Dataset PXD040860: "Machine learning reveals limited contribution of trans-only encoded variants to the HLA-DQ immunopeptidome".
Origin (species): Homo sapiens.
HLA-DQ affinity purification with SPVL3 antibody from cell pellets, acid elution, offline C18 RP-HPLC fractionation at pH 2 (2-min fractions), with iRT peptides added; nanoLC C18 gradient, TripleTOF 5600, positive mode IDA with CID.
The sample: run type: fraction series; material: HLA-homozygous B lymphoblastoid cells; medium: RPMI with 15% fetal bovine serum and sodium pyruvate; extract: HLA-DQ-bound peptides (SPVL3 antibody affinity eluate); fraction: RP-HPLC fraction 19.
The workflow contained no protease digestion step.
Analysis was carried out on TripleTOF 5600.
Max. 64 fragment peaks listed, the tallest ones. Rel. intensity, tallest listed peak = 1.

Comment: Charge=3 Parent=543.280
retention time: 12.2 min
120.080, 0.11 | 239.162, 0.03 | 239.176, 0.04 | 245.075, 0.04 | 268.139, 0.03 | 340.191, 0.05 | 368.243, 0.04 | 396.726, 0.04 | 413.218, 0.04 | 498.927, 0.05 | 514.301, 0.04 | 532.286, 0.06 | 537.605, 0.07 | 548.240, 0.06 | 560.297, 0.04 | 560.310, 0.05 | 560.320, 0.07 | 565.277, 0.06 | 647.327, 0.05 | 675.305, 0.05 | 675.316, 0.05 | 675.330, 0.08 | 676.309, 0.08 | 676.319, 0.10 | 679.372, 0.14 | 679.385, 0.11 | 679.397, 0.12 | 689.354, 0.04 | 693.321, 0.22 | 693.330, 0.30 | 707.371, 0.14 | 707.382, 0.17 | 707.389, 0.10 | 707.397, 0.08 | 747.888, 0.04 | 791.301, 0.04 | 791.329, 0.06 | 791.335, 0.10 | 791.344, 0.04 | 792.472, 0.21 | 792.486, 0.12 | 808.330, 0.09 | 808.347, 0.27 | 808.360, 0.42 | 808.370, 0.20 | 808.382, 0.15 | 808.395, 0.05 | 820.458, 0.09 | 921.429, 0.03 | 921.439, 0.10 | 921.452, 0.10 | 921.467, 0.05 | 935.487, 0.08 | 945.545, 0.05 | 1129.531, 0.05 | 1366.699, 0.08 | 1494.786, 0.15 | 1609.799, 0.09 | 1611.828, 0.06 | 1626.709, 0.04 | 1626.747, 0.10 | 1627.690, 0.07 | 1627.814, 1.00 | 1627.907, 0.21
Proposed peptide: RKTSSFLDQRFQD
Estimated confidence: 0.99
Modifications: none; Monoisotopic mass: 1626.8114 Da; Bonds covered: 7 of 12; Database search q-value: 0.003; Stretches of unproven order: R1-S5, R10-F11
Labelled peaks: 120.08 (immonium F); 245.08 (y2-NH3); 368.24 (b3-H2O); 532.29 (b9 2+); 537.61 (precursor-NH3 3+); 548.24 (y4-NH3); 560.30 (internal QRFQ); 560.32 (b5); 565.28 (y4); 675.32 (y5-H2O); 676.31 (y5-NH3); 679.39 (a6); 693.33 (y5); 707.38 (b6); 747.89 (b12 2+); 791.33 (y6-NH3); 792.47 (a7); 808.36 (y6); 820.46 (b7); 921.44 (y7); 935.49 (b8); 1366.70 (b11); 1494.79 (b12); 1627.81 (precursor)